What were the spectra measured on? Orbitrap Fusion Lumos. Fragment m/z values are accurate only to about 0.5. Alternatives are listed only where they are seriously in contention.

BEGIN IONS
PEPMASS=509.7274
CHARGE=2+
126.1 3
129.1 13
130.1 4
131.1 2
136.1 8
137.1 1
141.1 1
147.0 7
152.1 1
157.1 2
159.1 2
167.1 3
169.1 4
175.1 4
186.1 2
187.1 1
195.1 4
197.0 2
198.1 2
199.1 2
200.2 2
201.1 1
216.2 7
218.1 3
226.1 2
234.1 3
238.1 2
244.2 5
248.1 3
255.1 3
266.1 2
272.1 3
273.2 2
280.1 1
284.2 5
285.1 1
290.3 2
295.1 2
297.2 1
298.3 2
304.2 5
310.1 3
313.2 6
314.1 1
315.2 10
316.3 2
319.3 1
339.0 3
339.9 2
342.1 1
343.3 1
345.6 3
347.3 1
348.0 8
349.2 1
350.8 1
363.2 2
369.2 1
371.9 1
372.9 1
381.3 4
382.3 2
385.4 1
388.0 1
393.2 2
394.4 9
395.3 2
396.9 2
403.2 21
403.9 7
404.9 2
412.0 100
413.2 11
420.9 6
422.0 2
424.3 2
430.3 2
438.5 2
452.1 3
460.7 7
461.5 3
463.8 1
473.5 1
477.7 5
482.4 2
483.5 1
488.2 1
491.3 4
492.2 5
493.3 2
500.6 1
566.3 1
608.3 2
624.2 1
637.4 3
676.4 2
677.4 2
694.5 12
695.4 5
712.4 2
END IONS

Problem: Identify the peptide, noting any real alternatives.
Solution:
  KGS(ph)RVPS(ph)K, probability 0.99

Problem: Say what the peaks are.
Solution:
* 147.0 = y(1)
* 186.1 = b(2)
* 129.1 = y(1)-H2O
* 216.2 = y(2)-H3PO4
* 313.2 = y(3)-H3PO4
* 412.0 = y(4)-H3PO4
* 169.1 = b(2)-NH3
* 255.1 = b(3)-H3PO4
* 491.3 = b(4)-H2O
* 413.2 = y(4)-H3PO4 isotope

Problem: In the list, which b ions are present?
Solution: b2.